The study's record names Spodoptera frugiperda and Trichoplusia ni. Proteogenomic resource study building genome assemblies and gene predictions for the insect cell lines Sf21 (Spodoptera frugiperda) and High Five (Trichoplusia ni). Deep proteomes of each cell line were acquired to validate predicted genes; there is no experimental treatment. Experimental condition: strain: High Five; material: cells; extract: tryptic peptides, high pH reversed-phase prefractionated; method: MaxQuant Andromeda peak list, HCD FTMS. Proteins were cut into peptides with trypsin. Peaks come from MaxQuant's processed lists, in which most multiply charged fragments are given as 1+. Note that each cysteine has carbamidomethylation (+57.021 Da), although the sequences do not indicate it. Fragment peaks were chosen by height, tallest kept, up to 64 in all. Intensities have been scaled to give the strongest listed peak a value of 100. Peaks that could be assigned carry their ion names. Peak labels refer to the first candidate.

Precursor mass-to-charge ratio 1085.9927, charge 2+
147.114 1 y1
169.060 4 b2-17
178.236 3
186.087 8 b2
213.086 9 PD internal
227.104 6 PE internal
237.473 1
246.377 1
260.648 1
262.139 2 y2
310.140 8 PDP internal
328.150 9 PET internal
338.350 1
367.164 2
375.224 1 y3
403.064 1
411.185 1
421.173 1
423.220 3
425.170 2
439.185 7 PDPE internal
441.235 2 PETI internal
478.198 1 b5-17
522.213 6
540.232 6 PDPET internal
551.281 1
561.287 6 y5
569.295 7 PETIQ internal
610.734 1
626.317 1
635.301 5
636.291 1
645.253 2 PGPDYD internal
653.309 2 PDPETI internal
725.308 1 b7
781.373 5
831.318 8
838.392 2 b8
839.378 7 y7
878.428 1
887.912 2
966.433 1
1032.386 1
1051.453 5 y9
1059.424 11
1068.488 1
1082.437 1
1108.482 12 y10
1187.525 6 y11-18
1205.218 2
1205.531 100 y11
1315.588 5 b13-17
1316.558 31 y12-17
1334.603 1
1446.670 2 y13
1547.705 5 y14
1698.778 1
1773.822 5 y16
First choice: GQPDPETIQPGPDYDADLDK [99%]
PTMs: none | Chemical formula: C93H139N23O37 | Theoretical neutral mass: 2169.9702 Da | Error: +0.3 ppm | Explained intensity: 79% | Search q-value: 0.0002 | Protein match: Calcium-transporting ATPase (LOC113498289, A0A7E5W0D9) | Residues: 1064-1083 | Protein's organism: Trichoplusia ni | Residues the ladder does not order: G1-Q2, P3-D4, P5-E6, P12-D13, Y14-D15, A16-D17